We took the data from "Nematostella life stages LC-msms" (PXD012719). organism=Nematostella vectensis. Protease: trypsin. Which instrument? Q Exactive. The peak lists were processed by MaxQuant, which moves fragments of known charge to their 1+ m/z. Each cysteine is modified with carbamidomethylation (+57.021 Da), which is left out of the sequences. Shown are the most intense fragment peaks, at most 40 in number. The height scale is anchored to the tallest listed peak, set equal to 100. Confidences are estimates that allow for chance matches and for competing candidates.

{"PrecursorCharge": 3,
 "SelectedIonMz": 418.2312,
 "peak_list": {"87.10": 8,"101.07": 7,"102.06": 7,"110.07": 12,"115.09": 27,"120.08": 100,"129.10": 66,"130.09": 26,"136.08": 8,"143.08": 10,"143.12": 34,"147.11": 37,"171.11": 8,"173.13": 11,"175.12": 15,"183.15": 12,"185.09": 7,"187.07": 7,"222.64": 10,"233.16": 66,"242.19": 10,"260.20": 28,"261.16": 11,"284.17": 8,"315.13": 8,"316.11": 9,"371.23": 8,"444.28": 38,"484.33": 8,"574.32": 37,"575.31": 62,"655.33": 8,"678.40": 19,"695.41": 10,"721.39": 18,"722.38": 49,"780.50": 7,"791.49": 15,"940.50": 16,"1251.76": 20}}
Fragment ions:
110.07: imm(H)
115.09: a2+
129.10: y1-H2O+
130.09: y1-NH3+
143.08: b2+
147.11: y1+
284.17: y2+
655.33: y5+
940.50: y8+
Ranked matches:
#1 AAGITALNAWHK - highly likely, 90%
Modifications: none
Calculated mass: 1251.6724 Da
Error: -0.5 ppm
Share of listed intensity explained: 24%
Cleavages seen: 5 of 11
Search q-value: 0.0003
Source protein: TOG domain-containing protein (NEMVEDRAFT_v1g183698, A7RZB8)
Protein positions: 942-953
Taxon: Nematostella vectensis
Observed mass: 1251.672 Da
Order not shown by the fragments: G3-I4, T5-L7, N8-W10